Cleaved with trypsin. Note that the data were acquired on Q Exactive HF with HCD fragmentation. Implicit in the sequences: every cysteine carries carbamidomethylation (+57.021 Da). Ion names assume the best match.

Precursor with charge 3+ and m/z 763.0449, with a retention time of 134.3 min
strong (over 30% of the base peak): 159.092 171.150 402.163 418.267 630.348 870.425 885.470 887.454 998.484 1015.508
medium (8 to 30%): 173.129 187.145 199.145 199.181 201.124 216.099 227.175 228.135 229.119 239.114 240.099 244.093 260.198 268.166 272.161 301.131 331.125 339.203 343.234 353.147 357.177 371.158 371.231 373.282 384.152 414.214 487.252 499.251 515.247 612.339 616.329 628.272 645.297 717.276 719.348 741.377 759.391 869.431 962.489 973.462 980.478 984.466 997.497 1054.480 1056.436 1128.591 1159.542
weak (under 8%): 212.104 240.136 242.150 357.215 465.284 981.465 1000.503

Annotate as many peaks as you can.
260.198 y2 +IK
418.267 y4 +GT
630.348 y6 +PD
759.391 y7 +E
887.454 y8 +Q
1015.508 y9 +Q
1128.591 y10 +L
402.163 b4
515.247 b5 +I
973.462 b10
1159.542 b11 +W
343.234 y3-H2O
201.124 y4-NH3++
612.339 y6-H2O
741.377 y7-H2O
869.431 y8-H2O
870.425 y8-NH3
997.497 y9-H2O
998.484 y9-NH3
499.251 y9-H2O++
384.152 b4-H2O
487.252 a5
216.099 internal SQ
228.135 internal LN
229.119 internal DI
242.150 internal LQ
244.093 internal QD
272.161 internal GTI
301.131 internal NW
331.125 internal SQD
357.177 internal QDI
371.158 internal PDGT
414.214 internal LNW
159.092 imm. W

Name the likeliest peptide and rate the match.
ASQDIGSSLNWLQQEPDGTIK
Posterior probability: 99%

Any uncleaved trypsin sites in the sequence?
No site was missed.